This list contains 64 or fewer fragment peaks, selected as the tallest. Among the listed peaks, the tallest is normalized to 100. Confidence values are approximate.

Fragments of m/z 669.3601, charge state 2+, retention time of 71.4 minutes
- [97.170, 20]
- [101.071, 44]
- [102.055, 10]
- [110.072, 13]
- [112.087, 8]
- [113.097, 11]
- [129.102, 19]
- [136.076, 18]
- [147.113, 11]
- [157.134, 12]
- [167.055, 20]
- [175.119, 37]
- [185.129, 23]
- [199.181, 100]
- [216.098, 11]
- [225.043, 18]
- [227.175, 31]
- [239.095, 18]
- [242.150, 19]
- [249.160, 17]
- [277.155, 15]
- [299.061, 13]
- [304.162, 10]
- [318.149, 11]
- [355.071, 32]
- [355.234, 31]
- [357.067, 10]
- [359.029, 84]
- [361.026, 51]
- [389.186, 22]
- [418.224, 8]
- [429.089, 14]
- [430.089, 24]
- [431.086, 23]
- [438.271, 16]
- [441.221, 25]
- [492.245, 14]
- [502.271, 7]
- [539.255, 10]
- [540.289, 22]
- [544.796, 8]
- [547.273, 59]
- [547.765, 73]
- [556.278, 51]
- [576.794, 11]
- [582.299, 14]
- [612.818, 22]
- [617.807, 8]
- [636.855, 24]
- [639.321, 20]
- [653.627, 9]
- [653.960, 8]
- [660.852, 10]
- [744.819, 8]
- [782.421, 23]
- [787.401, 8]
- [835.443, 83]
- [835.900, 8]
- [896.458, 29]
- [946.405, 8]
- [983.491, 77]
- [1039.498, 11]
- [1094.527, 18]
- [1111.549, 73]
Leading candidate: LIQSNLEVHER
Conf.: 0.99
PTMs: none; Elemental formula: C57H96N18O19; Theoretical neutral mass: 1336.7099 Da; Explained intensity: 52%; Bonds covered: 9 of 10; Organism: Drosophila melanogaster; Neutral mass: 1336.706 Da
Peaks accounted for: 101.071 Q immonium, 102.055 E immonium, 110.072 H immonium, 112.087 R-NH3 immonium, 175.119 y1, 199.181 a2, 216.098 QS internal, 227.175 b2, 242.150 IQ internal, 304.162 y2, 355.234 b3, 441.221 y3, 492.245 y8++, 540.289 y4, 547.273 y9-H2O++, 547.765 y9-NH3++, 556.278 y9++, 612.818 y10++, 660.852 precursor-NH3++, 782.421 y6, 896.458 y7, 983.491 y8, 1094.527 y9-NH3, 1111.549 y9

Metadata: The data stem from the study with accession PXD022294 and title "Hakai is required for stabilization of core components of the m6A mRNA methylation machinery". The sample derives from Drosophila melanogaster. The digest was prepared with trypsin. Instrument = Q Exactive Plus; fragmentation = HCD.